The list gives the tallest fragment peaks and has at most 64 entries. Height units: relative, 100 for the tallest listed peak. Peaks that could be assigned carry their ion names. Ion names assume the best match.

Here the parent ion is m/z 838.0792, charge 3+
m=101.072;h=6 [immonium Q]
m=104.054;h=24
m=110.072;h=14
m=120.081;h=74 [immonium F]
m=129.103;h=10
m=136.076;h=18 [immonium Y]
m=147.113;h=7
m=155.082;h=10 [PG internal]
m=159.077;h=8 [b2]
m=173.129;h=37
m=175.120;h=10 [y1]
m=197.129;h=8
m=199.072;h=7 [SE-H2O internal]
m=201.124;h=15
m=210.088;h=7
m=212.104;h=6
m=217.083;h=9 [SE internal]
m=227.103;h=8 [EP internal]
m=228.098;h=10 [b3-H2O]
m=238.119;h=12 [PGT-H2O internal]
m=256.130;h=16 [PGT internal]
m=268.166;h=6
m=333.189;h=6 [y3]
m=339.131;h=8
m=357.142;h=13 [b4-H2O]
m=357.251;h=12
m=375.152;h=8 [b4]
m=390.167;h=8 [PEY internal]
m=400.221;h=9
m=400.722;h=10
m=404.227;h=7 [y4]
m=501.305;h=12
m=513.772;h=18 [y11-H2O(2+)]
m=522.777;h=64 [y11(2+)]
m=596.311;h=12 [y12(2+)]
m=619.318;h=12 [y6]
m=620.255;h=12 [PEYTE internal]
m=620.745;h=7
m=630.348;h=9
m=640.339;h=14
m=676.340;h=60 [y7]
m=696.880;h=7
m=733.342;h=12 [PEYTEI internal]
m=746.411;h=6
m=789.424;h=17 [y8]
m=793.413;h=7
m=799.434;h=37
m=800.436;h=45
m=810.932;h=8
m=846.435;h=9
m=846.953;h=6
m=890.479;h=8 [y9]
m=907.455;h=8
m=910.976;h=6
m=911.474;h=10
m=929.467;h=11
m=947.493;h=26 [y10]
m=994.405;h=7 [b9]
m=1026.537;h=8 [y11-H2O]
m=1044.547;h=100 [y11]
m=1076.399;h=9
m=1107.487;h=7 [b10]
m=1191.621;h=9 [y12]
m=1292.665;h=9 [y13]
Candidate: GTSEPEYTEILTFPGTLGSQASAR, 99%
Elemental formula: C109H170N28O40
Mass error: +1.1 ppm
Species: Homo sapiens
Measured neutral mass: 2511.216 Da
Order taken from the database: G1-T2, S3-E4, P5-E9, S19-Q20, S22-A23

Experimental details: The sample material stems from Homo sapiens. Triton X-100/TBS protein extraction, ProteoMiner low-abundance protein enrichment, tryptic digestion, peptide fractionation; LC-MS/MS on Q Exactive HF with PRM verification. Experimental condition: material: bladder tissue; method: LC-MS/MS, Q Exactive HF. Digestion of the proteins employed trypsin. Fragmentation was carried out by HCD.